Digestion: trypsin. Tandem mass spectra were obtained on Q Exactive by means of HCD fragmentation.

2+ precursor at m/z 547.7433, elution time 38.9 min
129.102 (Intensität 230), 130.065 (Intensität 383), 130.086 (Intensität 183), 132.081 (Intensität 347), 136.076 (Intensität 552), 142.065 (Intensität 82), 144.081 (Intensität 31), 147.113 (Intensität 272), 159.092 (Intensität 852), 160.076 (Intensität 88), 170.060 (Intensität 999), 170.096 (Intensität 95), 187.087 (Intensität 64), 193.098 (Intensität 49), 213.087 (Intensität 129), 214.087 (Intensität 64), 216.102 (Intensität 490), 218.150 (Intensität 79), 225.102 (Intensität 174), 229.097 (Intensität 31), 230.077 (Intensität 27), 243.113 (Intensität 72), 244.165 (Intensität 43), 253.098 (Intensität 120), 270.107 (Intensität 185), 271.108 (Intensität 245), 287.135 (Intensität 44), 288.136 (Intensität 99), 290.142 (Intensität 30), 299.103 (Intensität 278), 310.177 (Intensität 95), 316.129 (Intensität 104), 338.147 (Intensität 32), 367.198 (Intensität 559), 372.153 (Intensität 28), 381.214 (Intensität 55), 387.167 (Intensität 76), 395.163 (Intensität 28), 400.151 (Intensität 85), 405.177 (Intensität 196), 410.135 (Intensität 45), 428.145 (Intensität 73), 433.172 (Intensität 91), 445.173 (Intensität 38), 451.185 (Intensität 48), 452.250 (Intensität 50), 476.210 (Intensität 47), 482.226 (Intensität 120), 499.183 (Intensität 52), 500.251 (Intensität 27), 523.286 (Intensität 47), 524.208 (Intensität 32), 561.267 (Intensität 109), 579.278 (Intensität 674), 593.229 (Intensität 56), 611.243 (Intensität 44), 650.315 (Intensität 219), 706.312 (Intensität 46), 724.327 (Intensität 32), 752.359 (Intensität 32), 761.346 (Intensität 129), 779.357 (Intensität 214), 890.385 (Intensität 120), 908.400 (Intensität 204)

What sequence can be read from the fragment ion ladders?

A precursor at m/z 547.7433 with charge 2+ means a neutral mass of 1093.472 Da.

With water plus a proton (19.018) as the starting point, the y ladder from the C-terminus reads:
y1 147.113: +128.095 = K
y2 310.177: +163.064 = Y
y3 367.198: +57.021 = G
y4 482.226: +115.028 = perhaps D
y5 579.278: +97.052 = P
y6 650.315: +71.037 = A
y7 779.357: +129.042 = E
y8 908.400: +129.043 = E
MH+ exceeds the last y ion by 186.08, corresponding to W

The b series is read from the N-terminus and starts from a proton (1.007):
b2 316.129: +315.122 = perhaps E + W (order unknown)
b3 445.173: +129.044 = E

Sequence with mass gaps: WEEAP[gap 115.028]GYK.

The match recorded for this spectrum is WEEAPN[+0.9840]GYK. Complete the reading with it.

N[+0.9840] accounts for the 115.028 gap (calc. 115.027).
Its calculated mass is 1093.472 Da, and the precursor gives 1093.472.

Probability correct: 99%
Fragment assignments: 159.09 = W immonium, 579.28 = y5, 367.20 = y3, 136.08 = Y immonium, 147.11 = y1, 129.10 = y1-18, 650.32 = y6, 779.36 = y7, 908.40 = y8, 270.11 = int PN[+0.9840]G, 130.09 = y1-17, 761.35 = y7-18, 213.09 = int PN[+0.9840], 890.39 = y8-18, 482.23 = y4, 316.13 = b2, 288.14 = a2, 310.18 = y2, 433.17 = int PN[+0.9840]GY, 445.17 = b3, 290.14 = y5(2+)